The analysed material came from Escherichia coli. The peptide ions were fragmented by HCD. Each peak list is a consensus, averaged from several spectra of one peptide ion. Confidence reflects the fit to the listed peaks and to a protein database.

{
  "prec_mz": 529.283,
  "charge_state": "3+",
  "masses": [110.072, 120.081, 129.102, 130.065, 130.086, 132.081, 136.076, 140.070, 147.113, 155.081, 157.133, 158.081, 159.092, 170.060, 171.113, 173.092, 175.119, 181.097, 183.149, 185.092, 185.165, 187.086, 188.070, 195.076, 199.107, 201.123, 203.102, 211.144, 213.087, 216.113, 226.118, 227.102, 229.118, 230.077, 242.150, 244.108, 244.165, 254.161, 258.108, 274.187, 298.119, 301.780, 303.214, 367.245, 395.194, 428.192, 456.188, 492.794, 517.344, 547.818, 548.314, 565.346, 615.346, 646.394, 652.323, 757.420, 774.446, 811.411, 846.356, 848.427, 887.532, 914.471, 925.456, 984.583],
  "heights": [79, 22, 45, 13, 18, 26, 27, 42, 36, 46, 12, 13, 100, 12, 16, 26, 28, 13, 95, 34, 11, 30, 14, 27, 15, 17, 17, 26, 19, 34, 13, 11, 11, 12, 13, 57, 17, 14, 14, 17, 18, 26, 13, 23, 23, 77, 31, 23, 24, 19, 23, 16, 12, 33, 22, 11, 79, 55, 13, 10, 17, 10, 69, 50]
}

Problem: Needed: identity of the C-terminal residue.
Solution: The residue is lysine (K).

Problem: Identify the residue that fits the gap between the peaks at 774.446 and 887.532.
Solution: The observed gap, 113.086, agrees with the residue mass of leucine or isoleucine (L/I), 113.084.

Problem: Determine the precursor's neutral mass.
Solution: Using (m/z − 1.00728) × 3, the mass is 1584.827 Da.

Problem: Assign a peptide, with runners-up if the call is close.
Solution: ETGWQPIQETIRK (confidence 0.99)

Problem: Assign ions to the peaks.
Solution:
147.113  y1
303.214  y2
517.344  y4
646.394  y5
774.446  y6
887.532  y7
984.583  y8
492.794  y8^2
129.102  y1-H2O
130.086  y1-NH3
757.420  y6-NH3
547.818  y9-H2O^2
548.314  y9-NH3^2
213.087  b2-H2O
456.188  b4-H2O
203.102  a2
159.092  immonium W

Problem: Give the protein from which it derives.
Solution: Protease 3 (ptrA, P05458), residues 24 to 36.

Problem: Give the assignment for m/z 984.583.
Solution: That peak, m/z 984.583, is y8: the last 8 residues (PIQETIRK), charge 1+.

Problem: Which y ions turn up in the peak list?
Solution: y1, y2, y4, y5, y6, y7 and y8.

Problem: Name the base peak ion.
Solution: Ion immonium W is the peak at m/z 159.092: the immonium ion of tryptophan.